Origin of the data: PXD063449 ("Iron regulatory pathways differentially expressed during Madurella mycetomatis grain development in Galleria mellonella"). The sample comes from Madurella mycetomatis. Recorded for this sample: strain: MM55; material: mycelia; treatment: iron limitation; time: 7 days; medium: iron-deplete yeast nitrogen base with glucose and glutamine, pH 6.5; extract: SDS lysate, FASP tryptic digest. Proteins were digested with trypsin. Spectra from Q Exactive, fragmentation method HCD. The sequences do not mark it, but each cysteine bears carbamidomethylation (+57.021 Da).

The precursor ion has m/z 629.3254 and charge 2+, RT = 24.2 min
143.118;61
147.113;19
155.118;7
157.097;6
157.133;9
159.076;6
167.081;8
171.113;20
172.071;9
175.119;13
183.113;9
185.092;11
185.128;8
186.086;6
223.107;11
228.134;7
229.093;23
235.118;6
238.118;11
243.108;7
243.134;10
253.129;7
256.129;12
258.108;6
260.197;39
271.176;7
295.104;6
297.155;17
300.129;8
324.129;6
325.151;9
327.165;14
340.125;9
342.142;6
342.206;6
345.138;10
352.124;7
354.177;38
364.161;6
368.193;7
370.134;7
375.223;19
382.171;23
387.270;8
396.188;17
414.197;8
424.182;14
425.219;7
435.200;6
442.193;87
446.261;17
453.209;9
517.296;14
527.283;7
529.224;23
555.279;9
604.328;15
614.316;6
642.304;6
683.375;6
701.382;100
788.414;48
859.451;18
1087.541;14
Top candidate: GLGGNASPSAADIK - 99%
PTMs: none
Elemental formula: C52H88N16O20
Theoretical neutral mass: 1256.6361 Da
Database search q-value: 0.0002
Protein match: 60S acidic ribosomal protein P2 (MMYC01_206726, A0A175W089)
Position in protein: 11-24
Protein's organism: Madurella mycetomatis
Termini: one end was not made by the enzyme
Stretches of unproven order: G1-L2, G4-N5
Explained peaks: 143.118 (a2); 147.113 (y1); 157.097 (internal SP-CO); 159.076 (internal AS); 167.081 (internal SP-H2O); 171.113 (b2); 172.071 (internal GN); 185.092 (internal SP); 186.086 (internal NA); 228.134 (b3); 229.093 (internal GGN); 238.118 (internal ASP-H2O); 243.108 (internal GNA); 256.129 (internal ASP); 258.108 (internal AAD); 260.197 (y2); 300.129 (internal GGNA); 327.165 (internal PSAA); 345.138 (internal SAAD); 375.223 (y3); 382.171 (b5-NH3); 442.193 (internal PSAAD); 446.261 (y4); 453.209 (b6-NH3); 517.296 (y5); 555.279 (internal PSAADI); 604.328 (y6); 683.375 (y7-H2O); 701.382 (y7); 788.414 (y8); 859.451 (y9); 1087.541 (y12)